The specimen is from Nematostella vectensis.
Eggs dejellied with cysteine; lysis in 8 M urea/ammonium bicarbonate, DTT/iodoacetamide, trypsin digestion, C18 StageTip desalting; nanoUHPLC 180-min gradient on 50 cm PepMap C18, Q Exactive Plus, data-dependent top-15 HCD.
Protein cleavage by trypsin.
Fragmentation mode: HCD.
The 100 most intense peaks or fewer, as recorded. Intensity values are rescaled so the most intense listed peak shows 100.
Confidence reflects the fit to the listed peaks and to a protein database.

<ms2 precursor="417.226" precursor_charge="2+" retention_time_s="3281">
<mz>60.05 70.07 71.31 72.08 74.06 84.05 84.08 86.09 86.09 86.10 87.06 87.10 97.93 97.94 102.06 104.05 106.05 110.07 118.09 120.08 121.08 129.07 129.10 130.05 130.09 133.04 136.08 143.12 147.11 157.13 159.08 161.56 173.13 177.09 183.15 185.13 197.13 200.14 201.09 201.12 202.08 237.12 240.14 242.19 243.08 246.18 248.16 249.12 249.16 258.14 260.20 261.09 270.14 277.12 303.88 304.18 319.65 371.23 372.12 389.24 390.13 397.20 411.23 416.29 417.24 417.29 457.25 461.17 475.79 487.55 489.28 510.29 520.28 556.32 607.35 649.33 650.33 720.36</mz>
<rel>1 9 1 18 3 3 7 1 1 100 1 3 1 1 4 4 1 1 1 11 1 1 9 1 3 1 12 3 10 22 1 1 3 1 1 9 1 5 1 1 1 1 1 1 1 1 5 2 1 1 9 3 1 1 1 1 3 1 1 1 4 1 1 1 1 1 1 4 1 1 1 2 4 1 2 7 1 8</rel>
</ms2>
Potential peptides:
  LAEMEIK (99%)
Mods: none
Molecular formula: C36H64N8O12S
Bond coverage: 6 of 6
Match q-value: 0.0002
Protein match: Uncharacterized protein (NEMVEDRAFT_v1g246748, A7SQE6)
Residues: 1030-1036
Measured neutral mass: 832.437 Da
Peak identities: imm L/I = 86.10 | a2 = 157.13 | y1 = 147.11 | b2 = 185.13 | y1-H2O = 129.10 | y2 = 260.20 | y6 = 720.36 | imm K-NH3 = 84.08 | y5 = 649.33 | int(AEME) = 461.17 | int(EME) = 390.13 | y4 = 520.28 | imm E = 102.06 | imm M = 104.05 | imm E-H2O = 84.05 | y1-NH3 = 130.09 | imm L/I isotope = 87.10 | int(EM) = 261.09 | int(EME-H2O) = 372.12 | y3 = 389.24 | y3-H2O = 371.23 | y5 isotope = 650.33 | int(EM-H2O) = 243.08 | int(AE) = 201.09 | y2-H2O = 242.19